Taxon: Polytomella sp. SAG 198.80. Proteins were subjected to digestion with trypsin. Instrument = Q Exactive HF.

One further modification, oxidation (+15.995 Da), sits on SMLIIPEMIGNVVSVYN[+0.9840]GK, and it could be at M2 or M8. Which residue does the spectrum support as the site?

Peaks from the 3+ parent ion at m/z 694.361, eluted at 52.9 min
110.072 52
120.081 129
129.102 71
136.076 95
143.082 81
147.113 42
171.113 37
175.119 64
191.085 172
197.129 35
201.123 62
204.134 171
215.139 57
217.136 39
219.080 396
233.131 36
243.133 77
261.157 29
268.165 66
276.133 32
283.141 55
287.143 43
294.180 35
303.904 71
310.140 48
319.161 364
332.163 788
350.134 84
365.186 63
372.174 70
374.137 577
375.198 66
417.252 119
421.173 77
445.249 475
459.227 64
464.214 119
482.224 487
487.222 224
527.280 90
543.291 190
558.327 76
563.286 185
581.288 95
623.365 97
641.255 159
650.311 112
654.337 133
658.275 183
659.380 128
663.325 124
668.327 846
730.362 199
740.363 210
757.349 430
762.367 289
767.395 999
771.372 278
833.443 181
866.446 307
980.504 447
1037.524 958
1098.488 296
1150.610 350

ion(s): b2 at 219.080, b3 at 332.163 and b4 at 445.249 | fits: M8 | does not fit: M2. M8 is the modified position, so the peptide reads SMLIIPEM[+15.9949]IGNVVSVYN[+0.9840]GK.

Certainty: almost certain
Interpreted peaks:
mz,ion
129.10,y1-H2O
136.08,Imm-Y
147.11,y1
171.11,internal IG
191.09,a2
204.13,y2
219.08,b2
319.16,y3
332.16,b3
374.14,internal PEM[+15.9949]
375.20,y7-H2O^2
417.25,a4
445.25,b4
464.21,y4-H2O
482.22,y4
487.22,internal IPEM[+15.9949]
558.33,b5
581.29,y5
650.31,y6-H2O
668.33,y6
762.37,y14^2
767.40,y7
980.50,y9
1037.52,y10
1150.61,y11